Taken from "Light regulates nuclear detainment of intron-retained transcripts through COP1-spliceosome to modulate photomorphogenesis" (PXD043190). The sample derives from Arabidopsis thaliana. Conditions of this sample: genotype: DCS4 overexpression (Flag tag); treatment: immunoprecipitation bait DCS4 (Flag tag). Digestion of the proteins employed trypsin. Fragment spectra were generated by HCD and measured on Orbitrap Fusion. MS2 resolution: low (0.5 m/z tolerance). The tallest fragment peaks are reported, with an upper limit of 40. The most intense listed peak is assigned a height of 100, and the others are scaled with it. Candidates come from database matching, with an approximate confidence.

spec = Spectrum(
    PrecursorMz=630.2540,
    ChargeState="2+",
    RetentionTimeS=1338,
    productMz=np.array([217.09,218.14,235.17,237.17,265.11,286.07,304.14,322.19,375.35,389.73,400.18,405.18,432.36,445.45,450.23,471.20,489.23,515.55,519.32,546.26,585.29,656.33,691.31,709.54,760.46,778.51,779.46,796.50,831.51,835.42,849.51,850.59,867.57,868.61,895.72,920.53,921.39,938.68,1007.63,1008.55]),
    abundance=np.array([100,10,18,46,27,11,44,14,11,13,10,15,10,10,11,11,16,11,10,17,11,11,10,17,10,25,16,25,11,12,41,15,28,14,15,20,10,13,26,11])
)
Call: YTGGASGDSAASES
Reliability: 0.99
Mods: none | Elemental formula: C49H74N14O25 | Share of listed intensity explained: 60% | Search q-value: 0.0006 | Organism: Arabidopsis thaliana
Marked peaks: 235.17 y2, 237.17 a2, 265.11 b2, 304.14 b3-H2O or y3-H2O, 322.19 y3 or b3, 375.35 y4-H2O, 432.36 b5-H2O, 450.23 b5, 519.32 b6-H2O, 691.31 b8-H2O, 709.54 b8, 778.51 b9-H2O, 779.46 b9-H2O iso1, 796.50 b9, 849.51 b10-H2O, 850.59 b10-H2O iso1, 867.57 b10, 868.61 b10 iso1, 920.53 b11-H2O or y11-H2O, 938.68 y11 or b11, 1007.63 b12-H2O, 1008.55 b12-H2O iso1